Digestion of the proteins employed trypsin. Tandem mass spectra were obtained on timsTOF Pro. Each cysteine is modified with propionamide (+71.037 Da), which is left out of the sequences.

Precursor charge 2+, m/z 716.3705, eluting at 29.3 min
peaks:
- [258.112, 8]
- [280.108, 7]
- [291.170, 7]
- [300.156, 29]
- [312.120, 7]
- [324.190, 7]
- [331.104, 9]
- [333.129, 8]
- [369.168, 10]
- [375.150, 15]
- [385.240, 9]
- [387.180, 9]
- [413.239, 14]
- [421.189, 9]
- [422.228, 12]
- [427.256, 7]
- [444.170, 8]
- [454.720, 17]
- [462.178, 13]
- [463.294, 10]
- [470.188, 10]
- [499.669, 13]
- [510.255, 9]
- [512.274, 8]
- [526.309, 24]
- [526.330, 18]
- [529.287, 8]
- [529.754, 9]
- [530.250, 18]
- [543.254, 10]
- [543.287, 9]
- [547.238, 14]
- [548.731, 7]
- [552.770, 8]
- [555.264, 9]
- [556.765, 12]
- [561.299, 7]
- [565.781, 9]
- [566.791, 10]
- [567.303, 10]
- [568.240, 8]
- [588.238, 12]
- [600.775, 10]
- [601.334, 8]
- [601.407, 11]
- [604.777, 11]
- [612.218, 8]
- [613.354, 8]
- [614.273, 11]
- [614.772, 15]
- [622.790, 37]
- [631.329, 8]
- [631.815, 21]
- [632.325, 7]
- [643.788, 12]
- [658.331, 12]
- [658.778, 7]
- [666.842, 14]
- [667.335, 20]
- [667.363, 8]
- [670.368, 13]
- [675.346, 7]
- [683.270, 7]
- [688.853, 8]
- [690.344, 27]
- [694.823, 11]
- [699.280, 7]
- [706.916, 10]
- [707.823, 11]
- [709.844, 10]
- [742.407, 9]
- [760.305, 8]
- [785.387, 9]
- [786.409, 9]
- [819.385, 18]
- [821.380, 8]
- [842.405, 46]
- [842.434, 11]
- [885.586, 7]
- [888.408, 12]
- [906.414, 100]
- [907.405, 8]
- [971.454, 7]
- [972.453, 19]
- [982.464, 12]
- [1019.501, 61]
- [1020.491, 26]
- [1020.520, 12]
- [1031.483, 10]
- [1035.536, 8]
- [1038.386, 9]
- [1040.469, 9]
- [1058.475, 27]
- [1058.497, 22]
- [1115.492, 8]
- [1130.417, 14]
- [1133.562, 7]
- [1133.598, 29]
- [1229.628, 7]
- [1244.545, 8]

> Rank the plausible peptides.
VAELLSEEEREK
Reliability: 99%
Alternative assignments: none

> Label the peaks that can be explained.
b3 = 300.156, b4 = 413.239, internal-AELL = 427.256, y8(2+) = 510.255, b5 = 526.330, y4-H2O = 543.287, y4 = 561.299, y9(2+) = 566.791, b6 = 613.354, y10(2+) = 631.329, y11-NH3(2+) = 658.331, y11(2+) = 666.842, y5 = 690.344, b7 = 742.407, y6 = 819.385, y7-H2O = 888.408, y7 = 906.414, b9-H2O = 982.464, y8 = 1019.501